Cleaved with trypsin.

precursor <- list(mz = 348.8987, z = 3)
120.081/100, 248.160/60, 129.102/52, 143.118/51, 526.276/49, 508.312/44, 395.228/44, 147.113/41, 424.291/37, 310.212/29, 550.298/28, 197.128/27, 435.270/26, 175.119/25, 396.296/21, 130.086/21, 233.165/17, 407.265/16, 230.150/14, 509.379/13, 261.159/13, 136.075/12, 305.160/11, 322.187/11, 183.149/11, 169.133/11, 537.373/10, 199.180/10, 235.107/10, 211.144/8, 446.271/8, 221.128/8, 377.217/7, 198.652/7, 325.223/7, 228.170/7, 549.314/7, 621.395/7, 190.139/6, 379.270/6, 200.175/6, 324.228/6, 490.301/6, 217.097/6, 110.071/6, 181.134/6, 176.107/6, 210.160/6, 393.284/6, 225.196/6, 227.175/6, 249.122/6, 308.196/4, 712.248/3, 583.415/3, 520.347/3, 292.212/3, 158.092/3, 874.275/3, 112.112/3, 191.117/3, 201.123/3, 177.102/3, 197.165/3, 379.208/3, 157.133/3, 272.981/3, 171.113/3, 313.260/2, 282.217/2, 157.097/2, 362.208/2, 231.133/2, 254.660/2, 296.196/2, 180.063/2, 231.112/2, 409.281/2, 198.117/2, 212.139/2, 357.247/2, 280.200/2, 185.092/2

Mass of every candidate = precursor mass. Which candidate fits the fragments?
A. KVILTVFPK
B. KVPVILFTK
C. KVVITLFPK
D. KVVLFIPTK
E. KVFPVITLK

B.

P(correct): 0.99
Interpreted peaks: immonium F at 120.08, y1-H2O at 129.10, y1-NH3 at 130.09, y1 at 147.11, internal-VP-CO at 169.13, internal-VP at 197.13, y3(2+) at 198.12, internal-IL-CO at 199.18, a2 at 200.18, b2-H2O at 210.16, b2-NH3 at 211.14, internal-FT-CO at 221.13, internal-IL at 227.18, b2 at 228.17, y2-H2O at 230.15, internal-FT-H2O at 231.11, y2-NH3 at 231.13, internal-LF-CO at 233.17, y2 at 248.16, internal-FT at 249.12, y4(2+) at 254.66, internal-LF at 261.16, internal-VPV at 296.20, b3-NH3 at 308.20, internal-PVI at 310.21, b3 at 325.22, internal-LFT at 362.21, y3-H2O at 377.22, y3 at 395.23, a4 at 396.30, b4-NH3 at 407.27, internal-VPVI at 409.28, b4 at 424.29, y4-H2O at 490.30, y4 at 508.31, a5 at 509.38, b5-NH3 at 520.35, b5 at 537.37, y5 at 621.40